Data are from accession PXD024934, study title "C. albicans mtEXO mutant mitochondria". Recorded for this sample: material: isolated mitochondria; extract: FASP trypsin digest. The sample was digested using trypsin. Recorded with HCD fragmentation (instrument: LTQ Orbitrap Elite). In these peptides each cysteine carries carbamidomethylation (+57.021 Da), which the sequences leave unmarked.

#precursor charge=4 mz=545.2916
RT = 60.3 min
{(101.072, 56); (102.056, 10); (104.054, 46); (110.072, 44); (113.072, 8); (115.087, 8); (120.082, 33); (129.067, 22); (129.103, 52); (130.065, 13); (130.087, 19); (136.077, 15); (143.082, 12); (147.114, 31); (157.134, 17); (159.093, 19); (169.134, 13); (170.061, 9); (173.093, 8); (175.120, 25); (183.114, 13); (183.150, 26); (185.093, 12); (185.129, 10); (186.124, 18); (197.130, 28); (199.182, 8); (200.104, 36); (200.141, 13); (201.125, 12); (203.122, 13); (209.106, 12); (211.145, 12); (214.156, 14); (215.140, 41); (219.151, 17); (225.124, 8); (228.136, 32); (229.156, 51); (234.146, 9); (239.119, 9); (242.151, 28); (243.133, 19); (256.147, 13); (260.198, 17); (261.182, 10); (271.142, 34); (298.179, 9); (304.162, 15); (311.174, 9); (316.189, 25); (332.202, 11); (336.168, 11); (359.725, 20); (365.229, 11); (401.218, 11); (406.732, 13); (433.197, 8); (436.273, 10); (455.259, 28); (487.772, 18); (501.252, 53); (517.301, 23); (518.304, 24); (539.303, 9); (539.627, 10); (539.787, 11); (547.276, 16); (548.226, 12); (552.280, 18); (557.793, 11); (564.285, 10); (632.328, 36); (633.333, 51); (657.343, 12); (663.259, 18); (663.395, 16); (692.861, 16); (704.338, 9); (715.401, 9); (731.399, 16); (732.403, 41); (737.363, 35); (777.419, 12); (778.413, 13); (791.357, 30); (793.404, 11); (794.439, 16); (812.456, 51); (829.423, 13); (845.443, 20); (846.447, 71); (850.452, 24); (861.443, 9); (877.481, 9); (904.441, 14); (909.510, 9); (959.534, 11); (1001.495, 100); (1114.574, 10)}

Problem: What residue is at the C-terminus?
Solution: It is arginine (R).

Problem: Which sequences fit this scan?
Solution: KVHALGGMAAQIPIKDDEER
Certainty: almost certain

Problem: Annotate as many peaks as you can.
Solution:
ion	m/z
y1	175.120
y2	304.162
y4	548.226
y5	663.259
y6	791.357
y7	904.441
y8	1001.495
y8++	501.252
y9	1114.574
y9++	557.793
y11++	657.343
y12++	692.861
b3	365.229
b4	436.273
b7	663.395
b7++	332.202
b8	794.439
b2-NH3	211.145
b8-NH3	777.419
internal LGG	228.136
internal AAQ	271.142
Q immonium	101.072
E immonium	102.056
M immonium	104.054
H immonium	110.072
Apparently also in the isolation window: GALNVDGAELK (2+), giving b2 129.067, y1 147.114, b3 242.151, y2 260.198, y5 517.301, y6 632.328, y7 731.399, y8 845.443